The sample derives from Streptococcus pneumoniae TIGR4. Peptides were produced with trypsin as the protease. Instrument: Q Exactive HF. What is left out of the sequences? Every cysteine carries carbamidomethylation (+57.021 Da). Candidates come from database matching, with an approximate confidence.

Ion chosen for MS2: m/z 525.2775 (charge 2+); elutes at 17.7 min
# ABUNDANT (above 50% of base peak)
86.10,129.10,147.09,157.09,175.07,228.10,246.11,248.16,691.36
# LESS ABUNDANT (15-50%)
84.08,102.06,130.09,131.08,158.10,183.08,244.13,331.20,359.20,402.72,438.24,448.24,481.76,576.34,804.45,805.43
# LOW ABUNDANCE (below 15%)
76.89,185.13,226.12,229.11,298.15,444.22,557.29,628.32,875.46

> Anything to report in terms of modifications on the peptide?
No modifications to list.

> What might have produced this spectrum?
1) SSAIDKAETK (near certain, 99%)

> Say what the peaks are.
y2	248.16
y4	448.24
y5	576.34
y6	691.36
y7	804.45
y7^2	402.72
y8^2	438.24
y9^2	481.76
b2	175.07
b3	246.11
b4	359.20
y1-NH3	130.09
b3-H2O	228.10
a4	331.20
int DK	244.13
Imm-K-NH3	84.08
Imm-L/I	86.10
Imm-E	102.06

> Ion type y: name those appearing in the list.
y2, y4, y5, y6, y7, y8 and y9.

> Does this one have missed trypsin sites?
Cleavage did not occur after K6; the total is 1.